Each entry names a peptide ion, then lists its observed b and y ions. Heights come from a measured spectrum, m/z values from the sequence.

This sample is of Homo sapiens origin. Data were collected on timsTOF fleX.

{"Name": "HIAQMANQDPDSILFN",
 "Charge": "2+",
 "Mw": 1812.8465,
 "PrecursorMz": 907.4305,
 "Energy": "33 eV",
 "ms2": [[322.187,407,"b(3)"],[393.213,999,"y(3)"],[581.286,220,"b(5)"],[652.324,420,"b(6)"],[805.409,441,"y(7)"],[894.425,324,"b(8)"],[920.436,152,"y(8)"],[1009.452,386,"b(9)"],[1106.505,303,"b(10)"],[1421.648,331,"b(13)"]]}

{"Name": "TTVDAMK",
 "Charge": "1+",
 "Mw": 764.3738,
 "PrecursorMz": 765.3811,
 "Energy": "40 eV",
 "ms2": [[278.153,690,"y(2)"],[417.198,999,"b(4)"],[464.217,880,"y(4)"],[488.235,701,"b(5)"],[563.286,892,"y(5)"],[619.276,488,"b(6)"],[664.333,297,"y(6)"]]}

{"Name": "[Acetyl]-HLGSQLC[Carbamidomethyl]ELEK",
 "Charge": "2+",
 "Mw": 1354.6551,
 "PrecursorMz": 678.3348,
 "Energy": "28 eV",
 "ms2": [[389.239,244,"y(3)"],[518.282,112,"y(4)"],[678.313,408,"y(5)"],[678.357,999,"b(6)"],[838.388,206,"b(7)"],[967.430,161,"b(8)"],[1080.514,77,"b(9)"],[1209.557,74,"b(10)"]]}

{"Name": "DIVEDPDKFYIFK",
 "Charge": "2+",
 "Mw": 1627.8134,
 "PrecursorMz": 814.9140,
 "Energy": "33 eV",
 "ms2": [[328.187,669,"b(3)"],[407.265,690,"y(3)"],[457.229,330,"b(4)"],[570.329,93,"y(4)"],[717.397,999,"y(5)"],[784.336,330,"b(7)"],[845.492,979,"y(6)"],[1057.572,299,"y(8)"],[1059.499,309,"b(9)"],[1172.599,196,"y(9)"],[1301.641,319,"y(10)"]]}

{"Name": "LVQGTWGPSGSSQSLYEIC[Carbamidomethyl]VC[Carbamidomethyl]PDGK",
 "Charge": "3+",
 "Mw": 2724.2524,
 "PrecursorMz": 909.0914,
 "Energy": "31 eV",
 "ms2": [[416.214,598,"y(4)"],[474.717,762,"y(8) 2+"],[499.287,352,"b(5)"],[539.239,917,"y(9) 2+"],[576.245,999,"y(5)"],[620.770,508,"y(10) 2+"],[675.313,385,"y(6)"],[685.367,720,"b(6)"],[835.344,467,"y(7)"],[948.428,82,"y(8)"],[983.495,491,"b(10)"],[992.443,475,"y(18) 2+"],[1077.470,360,"y(9)"],[1113.993,541,"y(20) 2+"],[1240.534,442,"y(10)"],[1285.617,393,"b(13)"],[1372.649,205,"b(14)"]]}

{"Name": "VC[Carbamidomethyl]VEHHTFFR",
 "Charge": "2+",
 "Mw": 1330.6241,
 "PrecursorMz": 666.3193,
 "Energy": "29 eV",
 "ms2": [[488.217,842,"b(4)"],[570.303,999,"y(4)"],[625.276,128,"b(5)"],[844.421,571,"y(6)"],[973.464,157,"y(7)"]]}

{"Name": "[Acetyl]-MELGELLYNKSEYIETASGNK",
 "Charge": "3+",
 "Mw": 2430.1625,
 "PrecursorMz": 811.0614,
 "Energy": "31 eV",
 "ms2": [[303.101,847,"b(2)"],[318.177,619,"y(3)"],[405.209,818,"y(4)"],[416.185,495,"b(3)"],[473.206,495,"b(4)"],[476.246,419,"y(5)"],[577.294,837,"y(6)"],[602.249,866,"b(5)"],[660.829,552,"b(11) 2+"],[706.337,580,"y(7)"],[715.333,295,"b(6)"],[802.384,590,"y(14) 2+"],[806.882,457,"b(13) 2+"],[819.421,913,"y(8)"],[828.417,171,"b(7)"],[858.926,695,"y(15) 2+"],[915.468,780,"y(16) 2+"],[979.989,828,"y(17) 2+"],[982.484,514,"y(9)"],[1008.500,523,"y(18) 2+"],[1013.988,999,"b(17) 2+"],[1065.042,228,"y(19) 2+"],[1198.559,86,"y(11)"]]}

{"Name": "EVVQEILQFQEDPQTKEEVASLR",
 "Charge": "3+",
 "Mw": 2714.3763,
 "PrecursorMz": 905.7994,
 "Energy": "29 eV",
 "ms2": [[456.245,721,"b(4)"],[585.288,910,"b(5)"],[629.344,888,"y(11) 2+"],[698.372,289,"b(6)"],[811.456,932,"b(7)"],[939.515,344,"b(8)"],[1009.513,999,"y(17) 2+"],[1130.576,810,"y(19) 2+"]]}

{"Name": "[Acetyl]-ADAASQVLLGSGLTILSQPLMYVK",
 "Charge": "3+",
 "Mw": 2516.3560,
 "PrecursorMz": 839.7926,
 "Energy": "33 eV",
 "ms2": [[300.119,999,"b(3)"],[371.156,482,"b(4)"],[409.245,403,"y(3)"],[458.188,596,"b(5)"],[483.260,710,"y(8) 2+"],[540.285,301,"y(4)"],[586.247,534,"b(6)"],[685.315,743,"b(7)"],[731.921,494,"y(13) 2+"],[750.422,522,"y(6)"],[775.437,358,"y(14) 2+"],[798.399,500,"b(8)"],[803.947,443,"y(15) 2+"],[860.489,392,"y(16) 2+"],[878.480,539,"y(7)"],[911.483,136,"b(9)"],[917.031,539,"y(17) 2+"],[965.512,721,"y(8)"],[966.566,471,"y(18) 2+"],[968.505,165,"b(10)"],[1030.595,250,"y(19) 2+"],[1055.537,119,"b(11)"],[1074.111,227,"y(20) 2+"],[1078.597,607,"y(9)"],[1109.629,579,"y(21) 2+"],[1191.681,284,"y(10)"],[1225.642,176,"b(13)"],[1292.728,119,"y(11)"],[1462.834,244,"y(13)"]]}

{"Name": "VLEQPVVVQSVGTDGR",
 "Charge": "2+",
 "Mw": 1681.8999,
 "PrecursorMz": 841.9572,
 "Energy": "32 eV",
 "ms2": [[213.160,422,"b(2)"],[232.140,999,"y(2)"],[342.202,706,"b(3)"],[347.167,448,"y(3)"],[448.215,517,"y(4)"],[470.261,603,"b(4)"],[505.237,637,"y(5)"],[567.314,482,"b(5)"],[604.305,913,"y(6)"],[666.382,723,"b(6)"],[691.337,542,"y(7)"],[765.451,500,"b(7)"],[819.396,663,"y(8)"],[864.519,827,"b(8)"],[918.464,560,"y(9)"],[992.578,629,"b(9)"],[1017.532,310,"y(10)"],[1178.678,500,"b(11)"],[1213.654,267,"y(12)"]]}

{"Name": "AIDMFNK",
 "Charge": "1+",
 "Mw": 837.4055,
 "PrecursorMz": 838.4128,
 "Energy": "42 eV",
 "ms2": [[261.156,879,"y(2)"],[300.155,999,"b(3)"],[408.224,789,"y(3)"],[431.196,709,"b(4)"],[539.265,589,"y(4)"],[578.264,679,"b(5)"],[654.292,420,"y(5)"],[692.307,559,"b(6)"]]}